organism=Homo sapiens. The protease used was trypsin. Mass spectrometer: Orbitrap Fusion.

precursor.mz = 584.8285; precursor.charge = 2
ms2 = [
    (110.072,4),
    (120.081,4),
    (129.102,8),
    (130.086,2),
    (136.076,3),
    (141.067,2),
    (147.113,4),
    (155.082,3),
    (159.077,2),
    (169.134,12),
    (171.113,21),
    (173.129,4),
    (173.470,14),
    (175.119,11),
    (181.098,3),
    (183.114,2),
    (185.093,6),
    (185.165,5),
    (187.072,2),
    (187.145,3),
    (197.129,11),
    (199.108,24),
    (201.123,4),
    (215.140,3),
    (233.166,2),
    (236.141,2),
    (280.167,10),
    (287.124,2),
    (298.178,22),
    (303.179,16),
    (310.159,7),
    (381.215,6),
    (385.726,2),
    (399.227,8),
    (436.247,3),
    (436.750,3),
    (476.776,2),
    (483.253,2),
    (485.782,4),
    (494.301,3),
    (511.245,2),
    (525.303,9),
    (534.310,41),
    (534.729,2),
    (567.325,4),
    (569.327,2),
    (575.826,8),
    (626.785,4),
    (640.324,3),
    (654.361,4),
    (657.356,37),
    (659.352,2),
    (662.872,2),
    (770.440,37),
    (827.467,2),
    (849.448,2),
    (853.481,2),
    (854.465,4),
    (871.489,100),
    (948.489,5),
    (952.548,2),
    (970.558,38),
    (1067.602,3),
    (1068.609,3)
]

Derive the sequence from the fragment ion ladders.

The neutral mass is 1167.642 Da for the 2+ precursor at m/z 584.8285.

Start at 19.018 (water plus a proton) and follow the y series from the C-terminus:
y1 175.119: +156.101 = R
y2 303.179: +128.060 = Q
y3 657.356: +354.177 = K(+226.08)
y4 770.440: +113.084 = L/I
y5 871.489: +101.049 = T
y6 970.558: +99.069 = V
y7 1067.602: +97.044 = P
Subtracting the last y ion from MH+: 101.05 = T

b ions: N-terminus first, starting mass one proton (1.007):
b2 199.108: +198.101 = a gap consistent with P + T
b3 298.178: +99.070 = V
b4 399.227: +101.049 = T

So the match is TPVTLK(+226.08)QR, and its mass works out to 1167.643 Da. Telling L from I takes more than these masses.

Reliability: highly likely
Matched peaks: [(871.489, "y5"), (534.310, "y7 2+"), (970.558, "y6"), (770.440, "y4"), (657.356, "y3"), (199.108, "b2"), (298.178, "b3"), (171.113, "a2"), (303.179, "y2"), (169.134, "int. PV-CO"), (197.129, "int. PV"), (175.119, "y1"), (280.167, "b3-H2O"), (525.303, "y7-H2O 2+"), (399.227, "b4"), (575.826, "precursor-H2O 2+"), (381.215, "b4-H2O"), (854.465, "y5-NH3"), (485.782, "y6 2+"), (201.123, "int. VT"), (173.129, "int. VT-CO"), (1068.609, "y7 M+1"), (215.140, "int. TL"), (1067.602, "y7"), (187.145, "int. TL-CO"), (640.324, "y3-NH3"), (494.301, "b5-H2O"), (436.750, "y5 2+ M+1"), (181.098, "b2-H2O"), (436.247, "y5 2+"), (476.776, "y6-H2O 2+"), (853.481, "y5-H2O"), (183.114, "int. VT-H2O"), (385.726, "y4 2+"), (952.548, "y6-H2O")]